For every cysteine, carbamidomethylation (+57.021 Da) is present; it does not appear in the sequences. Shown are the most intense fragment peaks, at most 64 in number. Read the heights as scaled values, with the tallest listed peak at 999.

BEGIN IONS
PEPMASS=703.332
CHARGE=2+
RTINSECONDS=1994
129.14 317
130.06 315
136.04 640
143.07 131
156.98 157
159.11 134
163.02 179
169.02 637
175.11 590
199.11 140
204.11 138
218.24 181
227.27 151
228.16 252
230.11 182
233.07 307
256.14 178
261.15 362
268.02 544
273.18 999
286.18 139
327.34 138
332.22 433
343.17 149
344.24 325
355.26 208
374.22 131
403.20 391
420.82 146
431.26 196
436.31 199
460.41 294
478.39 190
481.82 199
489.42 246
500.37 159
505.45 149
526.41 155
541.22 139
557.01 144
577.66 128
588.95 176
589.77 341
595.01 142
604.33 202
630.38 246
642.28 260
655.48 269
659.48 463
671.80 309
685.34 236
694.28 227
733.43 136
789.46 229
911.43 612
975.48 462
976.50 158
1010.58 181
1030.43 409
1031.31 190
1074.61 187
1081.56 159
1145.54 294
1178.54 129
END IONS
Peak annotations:
218.24	y2 +AK
355.26	y3 +H
541.22	y5 +GE
642.28	y6 +T
789.46	y7 +M[Oxidation]
975.48	y8 +W
1074.61	y9 +V
1145.54	y10 +A
261.15	b2 +YP
332.22	b3 +A
431.26	b4 +V
129.14	y1-H2O
233.07	a2
694.28	p-H2O^2
159.11	imm W
976.50	y8 13C
Best hit: YPAVWM[Oxidation]TGEHAK
Confidence in the match: 99%
Modifications: oxidation on M6
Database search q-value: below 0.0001
Source protein: FeS assembly protein SufB (sufB, A0QWZ9)
Residues: 311-322
Observed mass: 1404.649 Da
Residues whose order the peaks leave open: Y1-P2, G8-E9, A11-K12

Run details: Sampled organism(s): Mycolicibacterium smegmatis. Sample details: material: whole cells; medium: Middlebrook 7H9; time: mid-exponential phase (OD600 0.8); genotype: nagA deletion mutant. Enzyme: trypsin. Acquisition instrument: Orbitrap Fusion. The fragment scans are low resolution (about ±0.5 m/z).